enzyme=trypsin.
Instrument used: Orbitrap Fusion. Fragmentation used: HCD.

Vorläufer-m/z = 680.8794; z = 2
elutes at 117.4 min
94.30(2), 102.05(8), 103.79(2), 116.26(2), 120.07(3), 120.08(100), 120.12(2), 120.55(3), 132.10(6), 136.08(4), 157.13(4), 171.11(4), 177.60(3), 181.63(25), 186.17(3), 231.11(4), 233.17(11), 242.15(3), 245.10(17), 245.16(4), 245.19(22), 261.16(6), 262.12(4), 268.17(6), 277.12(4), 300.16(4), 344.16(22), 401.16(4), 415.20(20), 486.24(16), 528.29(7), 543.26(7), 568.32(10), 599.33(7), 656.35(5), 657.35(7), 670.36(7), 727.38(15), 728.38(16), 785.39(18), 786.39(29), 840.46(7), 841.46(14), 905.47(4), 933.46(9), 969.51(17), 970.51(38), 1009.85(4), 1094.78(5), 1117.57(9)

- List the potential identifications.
  LAPM(ox)VAAGLEFLL, probability 98%

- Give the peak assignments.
  immonium E: 102.05
immonium F: 120.08
y1+: 132.10
a2+: 157.13
internal-VAA: 242.15
y2+: 245.19
internal-GLE: 300.16
internal-PM(ox)V: 344.16
internal-APM(ox)V: 415.20
internal-PM(ox)VAA: 486.24
b5+: 528.29
internal-PM(ox)VAAG: 543.26
b6+: 599.33
b7+: 670.36
b8+: 727.38
b9+: 840.46
b10+: 969.51